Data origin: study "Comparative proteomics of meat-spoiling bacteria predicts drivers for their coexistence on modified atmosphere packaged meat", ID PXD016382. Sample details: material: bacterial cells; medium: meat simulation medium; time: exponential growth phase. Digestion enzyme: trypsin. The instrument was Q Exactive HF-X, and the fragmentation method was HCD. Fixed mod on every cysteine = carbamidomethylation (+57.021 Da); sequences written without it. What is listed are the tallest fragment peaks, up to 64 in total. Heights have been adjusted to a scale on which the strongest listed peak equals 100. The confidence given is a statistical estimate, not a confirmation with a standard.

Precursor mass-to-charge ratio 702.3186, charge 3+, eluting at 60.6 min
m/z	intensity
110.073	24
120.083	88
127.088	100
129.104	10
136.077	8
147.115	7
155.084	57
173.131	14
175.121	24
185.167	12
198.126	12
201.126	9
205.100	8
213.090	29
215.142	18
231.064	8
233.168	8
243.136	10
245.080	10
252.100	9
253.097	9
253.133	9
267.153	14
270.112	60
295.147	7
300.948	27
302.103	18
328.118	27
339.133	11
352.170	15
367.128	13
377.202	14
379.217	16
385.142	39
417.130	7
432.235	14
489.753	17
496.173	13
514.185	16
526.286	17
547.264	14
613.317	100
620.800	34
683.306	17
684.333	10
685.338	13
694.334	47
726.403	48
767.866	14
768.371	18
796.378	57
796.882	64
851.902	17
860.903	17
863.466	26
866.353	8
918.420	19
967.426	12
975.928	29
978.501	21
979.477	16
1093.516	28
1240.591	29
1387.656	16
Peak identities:
y5 613.317
a2 127.088
immonium F 120.083
y13²⁺ M+1 796.882
b3 270.112
y13²⁺ 796.378
b2 155.084
y6 726.403
y11²⁺ 694.334
b4 385.142
y10²⁺ 620.800
y10 1240.591
y16²⁺ 975.928
internal PD 213.090
y9 1093.516
internal PDD 328.118
y7 863.466
y1 175.121
immonium H 110.073
y8 978.501
y15²⁺ 918.420
y12²⁺ M+1 768.371
internal DEG 302.103
y8²⁺ 489.753
y17³⁺ 683.306
y14-H2O²⁺ 851.902
y14²⁺ 860.903
y4 526.286
y3 379.217
b5 514.185
y11 1387.656
internal GFF 352.170
y7²⁺ 432.235
y9²⁺ 547.264
internal IS-CO 173.131
internal FF-CO 267.153
y12²⁺ 767.866
b4-H2O 367.128
b5-H2O 496.173
y16-NH3²⁺ 967.426
internal DE 245.080
internal IS 201.126
internal DH 253.097
b3-H2O 252.100
internal DD 231.064
internal GF 205.100
internal DDEG 417.130
internal FF 295.147
Matches:
1. GPDDEGFFFDDHISFGFR 99%
PTMs: none; Calculated monoisotopic mass: 2103.8963 Da; Matched intensity: 87%; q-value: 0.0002; Precursor neutral mass: 2103.934 Da